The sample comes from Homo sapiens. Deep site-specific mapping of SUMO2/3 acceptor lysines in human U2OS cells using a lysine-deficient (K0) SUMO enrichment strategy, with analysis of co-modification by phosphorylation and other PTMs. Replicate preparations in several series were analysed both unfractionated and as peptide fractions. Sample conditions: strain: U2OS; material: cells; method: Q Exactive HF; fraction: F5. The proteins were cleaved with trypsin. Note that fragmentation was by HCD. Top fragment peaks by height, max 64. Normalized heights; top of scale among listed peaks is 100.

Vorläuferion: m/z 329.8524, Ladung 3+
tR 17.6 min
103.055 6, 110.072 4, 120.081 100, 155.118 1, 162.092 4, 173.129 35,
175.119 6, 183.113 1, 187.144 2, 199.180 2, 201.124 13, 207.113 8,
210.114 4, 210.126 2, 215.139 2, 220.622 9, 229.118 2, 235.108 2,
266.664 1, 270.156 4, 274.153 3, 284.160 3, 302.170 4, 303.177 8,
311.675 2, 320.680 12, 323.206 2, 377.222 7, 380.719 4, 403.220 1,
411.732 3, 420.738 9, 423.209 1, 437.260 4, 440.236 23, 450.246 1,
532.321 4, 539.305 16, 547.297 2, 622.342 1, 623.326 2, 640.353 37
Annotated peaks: 175.119 [y1 +R]; 303.177 [y2 +Q]; 440.236 [y3 +H]; 220.622 [y3(2+)]; 539.305 [y4 +V]; 270.156 [y4(2+)]; 640.353 [y5 +T]; 320.680 [y5(2+)]; 377.222 [y6(2+) +L]; 420.738 [y7(2+) +S]; 235.108 [b2 +FS]; 423.209 [y3-NH3]; 622.342 [y5-H2O]; 623.326 [y5-NH3]; 311.675 [y5-H2O(2+)]; 411.732 [y7-H2O(2+)]; 207.113 [a2]; 173.129 [int(SL-CO)]; 183.113 [int(SL-H2O)]; 187.144 [int(LT-CO)]; 201.124 [int(SL)]; 215.139 [int(LT)]; 284.160 [int(SLT-H2O)]; 302.170 [int(SLT)]; 110.072 [H immonium]; 120.081 [F immonium]
Best match: FSLTVHQR
Confidence: 0.95
Calculated mass: 986.5298 Da
Mass error: +5.7 ppm
Backbone bonds with an ion: 7 of 7
Protein: Zinc finger protein 766 (ZNF766, Q5HY98)
Protein positions: 368-375
Taxon: Homo sapiens
Precursor neutral mass: 986.535 Da
Order not fixed by the main ion series: none